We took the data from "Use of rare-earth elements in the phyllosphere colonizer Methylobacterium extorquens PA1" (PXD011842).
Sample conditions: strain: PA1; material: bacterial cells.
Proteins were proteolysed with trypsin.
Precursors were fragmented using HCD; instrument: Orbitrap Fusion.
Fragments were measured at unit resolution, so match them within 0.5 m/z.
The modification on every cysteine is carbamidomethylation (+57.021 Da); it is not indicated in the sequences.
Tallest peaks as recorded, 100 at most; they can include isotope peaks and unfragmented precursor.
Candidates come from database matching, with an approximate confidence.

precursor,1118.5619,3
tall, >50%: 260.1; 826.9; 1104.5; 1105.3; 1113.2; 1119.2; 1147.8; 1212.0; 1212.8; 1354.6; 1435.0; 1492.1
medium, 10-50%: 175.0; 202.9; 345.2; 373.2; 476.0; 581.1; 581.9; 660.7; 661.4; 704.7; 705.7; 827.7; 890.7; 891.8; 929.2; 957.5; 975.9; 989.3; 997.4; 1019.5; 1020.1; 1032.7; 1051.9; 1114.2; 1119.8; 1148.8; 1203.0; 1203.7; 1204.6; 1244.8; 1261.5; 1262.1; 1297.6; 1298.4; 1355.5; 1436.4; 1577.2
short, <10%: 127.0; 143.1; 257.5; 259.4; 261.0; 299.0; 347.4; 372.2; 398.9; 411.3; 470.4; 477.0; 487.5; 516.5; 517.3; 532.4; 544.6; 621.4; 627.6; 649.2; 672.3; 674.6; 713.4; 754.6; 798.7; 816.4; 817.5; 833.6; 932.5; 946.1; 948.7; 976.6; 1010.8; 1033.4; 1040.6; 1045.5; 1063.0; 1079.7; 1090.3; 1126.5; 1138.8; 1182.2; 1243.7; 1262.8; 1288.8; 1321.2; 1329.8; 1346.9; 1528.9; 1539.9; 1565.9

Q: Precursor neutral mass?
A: A neutral mass of 3352.664 Da follows from (m/z − 1.00728) × 3.

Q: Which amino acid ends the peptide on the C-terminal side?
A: It is arginine (R).

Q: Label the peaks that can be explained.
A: 257.5 (y5 2+), 476.0 (y9 2+), 532.4 (y10 2+), 581.1 (y11 2+), 704.7 (y13 2+), 890.7 (y16 2+), 975.9 (y18 2+), 1019.5 (y19 2+), 1104.5 (y21 2+), 1212.0 (y23 2+), 1261.5 (y24 2+), 1354.6 (y26 2+), 202.9 (b2), 260.1 (b3), 373.2 (b4), 487.5 (b5), 833.6 (b8), 932.5 (b9), 1204.6 (b12), 1203.0 (b23 2+), 1138.8 (y22-H2O 2+), 470.4 (b5-NH3), 816.4 (b8-NH3), 345.2 (a4), 175.0 (y1 or a2), 1147.8 (y22 2+ or b11)

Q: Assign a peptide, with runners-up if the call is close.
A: AMGLNCDAVQSGISGLQPFSCPLPSPRPLGAR 0.99